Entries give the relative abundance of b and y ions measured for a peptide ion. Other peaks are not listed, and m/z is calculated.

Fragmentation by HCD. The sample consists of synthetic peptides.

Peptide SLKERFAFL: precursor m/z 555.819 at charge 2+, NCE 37
132.102[230] y1
201.123[440] b2
279.170[250] y2
381.219[60] b6++
416.737[50] b7++
455.761[100] y7++
614.362[70] b5
653.377[180] y5
761.430[60] b6
782.420[689] y6
832.468[220] b7
910.515[999] y7
979.536[90] b8

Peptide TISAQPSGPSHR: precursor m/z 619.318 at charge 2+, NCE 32
175.119[40] y1
215.139[200] b2
302.171[70] b3
312.178[20] y2
369.188[70] y7++
373.208[30] b4
496.263[10] y4
501.267[30] b5
512.252[40] y10++
553.284[40] y5
640.316[50] y6
737.369[999] y7
865.427[110] y8
936.465[80] y9
1023.497[310] y10

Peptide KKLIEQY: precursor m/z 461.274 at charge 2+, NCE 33
182.081[999] y1
242.186[30] b4++
257.197[190] b2
306.708[70] b5++
310.140[110] y2
370.281[190] b3
370.737[40] b6++
439.182[20] y3
483.365[210] b4
612.408[220] b5
740.466[190] b6
793.445[50] y6

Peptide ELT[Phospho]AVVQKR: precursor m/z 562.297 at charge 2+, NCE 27
175.119[180] y1
243.134[140] b2
303.214[120] y2
315.208[30] y5++
350.727[180] y6++
424.148[100] b3
431.272[330] y3
441.234[100] y7++
495.185[40] b4
497.776[60] y8++
530.341[999] y4
594.253[50] b5
629.409[639] y5
700.446[420] y6
881.460[90] y7

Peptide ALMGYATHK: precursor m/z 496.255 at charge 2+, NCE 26
147.113[50] y1
185.128[380] b2
284.172[60] y2
316.169[20] b3
373.190[10] b4
385.219[40] y3
404.195[559] y7++
456.257[90] y4
460.737[140] y8++
619.320[120] y5
676.341[669] y6
807.382[999] y7
845.397[20] b8
920.466[20] y8

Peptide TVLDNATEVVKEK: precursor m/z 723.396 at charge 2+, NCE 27
147.113[90] y1
201.123[649] b2
276.155[70] y2
314.207[80] b3
404.250[180] y3
429.234[100] b4
503.319[100] y4
509.282[70] y9++
543.277[20] b5
566.796[110] y10++
602.387[70] y5
614.314[110] b6
623.338[999] y11++
672.872[150] y12++
731.430[70] y6
832.477[260] y7
903.515[170] y8
943.473[40] b9
1017.557[250] y9
1132.584[380] y10
1170.636[10] b11
1245.668[529] y11
1299.679[40] b12

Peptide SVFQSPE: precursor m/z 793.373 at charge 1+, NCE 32
148.060[20] y1
187.108[260] b2
245.113[999] y2
332.145[430] y3
334.176[150] b3
462.235[50] b4
549.267[160] b5

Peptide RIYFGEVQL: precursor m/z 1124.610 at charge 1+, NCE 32
270.192[140] b2
433.256[140] b3
580.324[130] b4
637.346[100] b5
766.388[999] b6
865.457[220] b7
993.515[509] b8